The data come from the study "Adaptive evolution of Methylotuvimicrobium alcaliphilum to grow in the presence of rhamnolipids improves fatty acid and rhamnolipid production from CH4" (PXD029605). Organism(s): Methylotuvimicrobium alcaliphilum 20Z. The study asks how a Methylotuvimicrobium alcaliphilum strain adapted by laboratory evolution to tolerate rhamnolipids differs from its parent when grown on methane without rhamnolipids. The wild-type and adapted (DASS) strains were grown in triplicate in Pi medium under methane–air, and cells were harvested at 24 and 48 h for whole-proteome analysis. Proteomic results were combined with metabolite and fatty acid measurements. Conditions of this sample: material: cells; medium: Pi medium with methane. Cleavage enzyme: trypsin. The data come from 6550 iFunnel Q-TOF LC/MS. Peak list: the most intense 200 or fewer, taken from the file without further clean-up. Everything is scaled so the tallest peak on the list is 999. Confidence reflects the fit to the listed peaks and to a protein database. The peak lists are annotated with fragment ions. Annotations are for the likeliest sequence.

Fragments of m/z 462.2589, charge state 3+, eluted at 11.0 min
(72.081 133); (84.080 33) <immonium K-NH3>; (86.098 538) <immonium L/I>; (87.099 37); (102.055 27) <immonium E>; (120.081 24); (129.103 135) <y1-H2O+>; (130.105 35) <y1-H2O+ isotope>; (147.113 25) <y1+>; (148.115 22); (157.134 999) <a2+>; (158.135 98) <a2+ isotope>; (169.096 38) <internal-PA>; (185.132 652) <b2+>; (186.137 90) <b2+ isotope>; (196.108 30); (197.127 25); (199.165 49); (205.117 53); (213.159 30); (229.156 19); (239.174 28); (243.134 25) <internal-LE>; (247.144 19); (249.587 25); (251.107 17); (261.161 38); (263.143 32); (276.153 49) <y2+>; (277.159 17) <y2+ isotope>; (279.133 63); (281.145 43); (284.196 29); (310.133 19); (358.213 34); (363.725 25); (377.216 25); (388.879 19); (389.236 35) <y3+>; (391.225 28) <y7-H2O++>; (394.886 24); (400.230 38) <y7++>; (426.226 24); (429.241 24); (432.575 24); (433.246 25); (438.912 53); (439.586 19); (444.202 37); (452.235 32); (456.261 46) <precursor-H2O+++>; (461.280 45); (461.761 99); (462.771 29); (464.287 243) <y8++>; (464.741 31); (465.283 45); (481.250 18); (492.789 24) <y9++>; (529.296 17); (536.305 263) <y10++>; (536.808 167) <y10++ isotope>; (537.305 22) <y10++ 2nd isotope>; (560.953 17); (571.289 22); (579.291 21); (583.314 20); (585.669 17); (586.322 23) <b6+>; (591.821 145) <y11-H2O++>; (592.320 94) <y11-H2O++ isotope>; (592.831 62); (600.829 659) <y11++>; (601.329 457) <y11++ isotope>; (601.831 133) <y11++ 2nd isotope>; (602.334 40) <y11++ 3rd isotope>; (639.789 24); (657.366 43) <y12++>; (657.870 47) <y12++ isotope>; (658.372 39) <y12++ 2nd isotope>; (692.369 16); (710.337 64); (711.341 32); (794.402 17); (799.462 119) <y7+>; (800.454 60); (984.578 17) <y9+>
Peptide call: ALESGKPAEIIEK
Confidence in the match: very high
Theoretical neutral mass: 1383.7609 Da | Precursor error: -4.4 ppm | Intensity explained: 76% | Bond coverage: 9 of 12 | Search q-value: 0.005 | Source protein: Elongation factor Ts (tsf, G4T1V3) | Residues: 213-225 | Neutral mass: 1383.755 Da